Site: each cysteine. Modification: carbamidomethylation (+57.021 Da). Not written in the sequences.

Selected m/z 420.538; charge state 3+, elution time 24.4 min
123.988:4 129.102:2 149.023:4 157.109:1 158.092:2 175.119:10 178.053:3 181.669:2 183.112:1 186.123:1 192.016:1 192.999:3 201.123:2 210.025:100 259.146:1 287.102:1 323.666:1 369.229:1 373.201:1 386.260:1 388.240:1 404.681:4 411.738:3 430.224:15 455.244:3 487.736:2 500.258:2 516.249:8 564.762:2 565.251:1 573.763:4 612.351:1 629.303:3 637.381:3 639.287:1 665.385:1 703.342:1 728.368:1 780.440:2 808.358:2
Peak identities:
175.119 → y_1 +R
388.240 → y_3 +GR
259.146 → y_4(2+) +E
323.666 → y_5(2+) +E
373.201 → y_6(2+) +V
430.224 → y_7(2+) +N
487.736 → y_8(2+) +N(+0.98)
516.249 → y_9(2+) +G
573.763 → y_10(2+) +D
157.109 → y_1-H2O
158.092 → y_1-NH3
500.258 → y_4-NH3
629.303 → y_5-NH3
728.368 → y_6-NH3
564.762 → y_10-H2O(2+)
565.251 → y_10-NH3(2+)
201.123 → a_2
Shortlist:
1. LDGN(+0.98)NVEEGRR: 0.98
Bonds covered: 9 of 10 | From protein: Succinate--CoA ligase [ADP-forming] subunit beta (sucC, P9WGC5) | Position in protein: 348-358 | Precursor neutral mass: 1258.592 Da

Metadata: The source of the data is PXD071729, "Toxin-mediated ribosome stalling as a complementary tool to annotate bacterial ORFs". The analysed material came from Mycobacterium tuberculosis H37Rv. For digestion, trypsin was used. Instrument for these spectra: Orbitrap Eclipse.